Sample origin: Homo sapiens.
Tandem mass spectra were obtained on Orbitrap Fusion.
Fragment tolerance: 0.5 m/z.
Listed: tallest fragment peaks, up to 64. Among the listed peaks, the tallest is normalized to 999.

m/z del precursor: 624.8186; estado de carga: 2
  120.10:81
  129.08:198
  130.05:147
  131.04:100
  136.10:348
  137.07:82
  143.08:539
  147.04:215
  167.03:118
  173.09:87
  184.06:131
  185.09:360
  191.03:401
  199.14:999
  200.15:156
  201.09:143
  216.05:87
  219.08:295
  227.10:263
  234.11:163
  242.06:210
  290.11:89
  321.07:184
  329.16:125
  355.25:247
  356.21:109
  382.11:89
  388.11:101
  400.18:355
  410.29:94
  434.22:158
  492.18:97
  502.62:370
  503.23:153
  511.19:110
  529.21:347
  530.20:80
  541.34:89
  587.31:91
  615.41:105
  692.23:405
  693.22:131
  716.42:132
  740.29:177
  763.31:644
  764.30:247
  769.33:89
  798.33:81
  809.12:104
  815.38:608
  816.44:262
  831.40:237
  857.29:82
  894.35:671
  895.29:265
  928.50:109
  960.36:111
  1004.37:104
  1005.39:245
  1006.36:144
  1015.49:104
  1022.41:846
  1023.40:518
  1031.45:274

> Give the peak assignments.
y1+ +R(+10) 185.09 | y3+ +SQ 400.18 | y4+ +E 529.21 | y5+ +Y 692.23 | y6+ +A 763.31 | y7+ +M 894.35 | y8+ +Q 1022.41 | b2+ +LI 227.10 | b3+ +Q 355.25 | y1-H2O+ 167.03 | y4-H2O+ 511.19 | y8-H2O+ 1004.37 | y8-NH3+ 1005.39 | b7-H2O+ 831.40 | a2+ 199.14 | y6++ or y3-H2O+ 382.11 | Y immonium 136.10 | y4+ 13C 530.20 | y5+ 13C 693.22 | y6+ 13C 764.30 | y7+ 13C 895.29 | y8-NH3+ 13C 1006.36 | y8+ 13C 1023.40

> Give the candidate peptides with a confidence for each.
* LIQMAYESQR(+10) (99%)